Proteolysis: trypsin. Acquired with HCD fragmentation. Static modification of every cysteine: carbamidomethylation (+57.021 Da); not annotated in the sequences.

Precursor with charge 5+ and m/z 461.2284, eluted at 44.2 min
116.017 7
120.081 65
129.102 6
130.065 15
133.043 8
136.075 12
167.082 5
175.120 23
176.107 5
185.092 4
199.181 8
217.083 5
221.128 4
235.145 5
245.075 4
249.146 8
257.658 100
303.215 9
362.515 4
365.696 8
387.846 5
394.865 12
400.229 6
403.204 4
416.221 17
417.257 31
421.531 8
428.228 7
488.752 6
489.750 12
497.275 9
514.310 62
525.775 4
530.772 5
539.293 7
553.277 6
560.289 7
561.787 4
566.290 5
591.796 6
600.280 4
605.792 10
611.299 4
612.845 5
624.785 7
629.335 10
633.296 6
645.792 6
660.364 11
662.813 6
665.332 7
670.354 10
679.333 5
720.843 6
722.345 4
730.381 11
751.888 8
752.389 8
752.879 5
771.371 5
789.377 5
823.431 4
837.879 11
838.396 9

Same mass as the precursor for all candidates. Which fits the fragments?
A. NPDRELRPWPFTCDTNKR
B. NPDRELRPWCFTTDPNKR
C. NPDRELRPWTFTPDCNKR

B fits best.

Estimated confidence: 99%
Assignments: 120.081 = imm(F) | 133.043 = imm(C(cam)) | 175.120 = y1 | 217.083 = internal TD | 249.146 = y4-NH3^2 | 257.658 = y4^2 | 303.215 = y2 | 365.696 = y6^2 | 400.229 = y3-NH3 | 416.221 = y7^2 | 417.257 = y3 | 489.750 = b8^2 | 497.275 = y4-NH3 | 514.310 = y4 | 629.335 = y5 | 662.813 = b10^2 | 730.381 = y6 | 789.377 = y12^2